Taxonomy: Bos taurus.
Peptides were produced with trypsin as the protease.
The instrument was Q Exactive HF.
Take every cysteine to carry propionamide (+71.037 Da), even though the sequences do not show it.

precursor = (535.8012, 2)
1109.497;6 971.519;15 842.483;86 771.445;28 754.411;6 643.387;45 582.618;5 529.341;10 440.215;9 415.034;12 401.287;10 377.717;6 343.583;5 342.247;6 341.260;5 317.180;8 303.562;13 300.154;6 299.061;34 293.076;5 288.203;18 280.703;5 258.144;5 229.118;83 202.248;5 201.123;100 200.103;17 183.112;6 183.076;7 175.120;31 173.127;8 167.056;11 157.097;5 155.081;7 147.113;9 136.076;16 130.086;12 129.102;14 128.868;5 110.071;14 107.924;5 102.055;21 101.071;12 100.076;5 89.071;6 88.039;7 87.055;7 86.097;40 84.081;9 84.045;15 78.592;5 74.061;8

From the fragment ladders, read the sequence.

A neutral mass of 1069.588 Da follows from the precursor at m/z 535.8012 with charge 2+.

From a start of water plus a proton (19.018), the y ions read from the C-terminal end:
y1 175.120: +156.102 = R
y2 288.203: +113.083 = L/I
y3 401.287: +113.084 = L/I
y4 529.341: +128.054 = Q
y5 643.387: +114.046 = N
y6 771.445: +128.058 = Q
y7 842.483: +71.038 = A
y8 971.519: +129.036 = E
Remainder from the last y ion to MH+: 99.08 = V

b series, read from the N-terminus, starting from a proton (1.007):
b2 229.118: +228.111 = a mass that would fit D + L/I, or E + V, or M + P
b3 300.154: +71.036 = A

The peptide in the match is VEAQNQLLR, at 1069.588 Da by calculation. Telling L from I takes more than these masses.

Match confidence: 0.99
What each peak is: {"84.045": "imm. E-18", "86.097": "imm. L/I", "87.055": "imm. N", "101.071": "imm. Q", "102.055": "imm. E", "175.120": "y1", "200.103": "int. AQ", "201.123": "a2", "229.118": "b2", "288.203": "y2", "300.154": "b3", "377.717": "y6-17^2+", "401.287": "y3", "529.341": "y4", "643.387": "y5", "771.445": "y6", "842.483": "y7", "971.519": "y8"}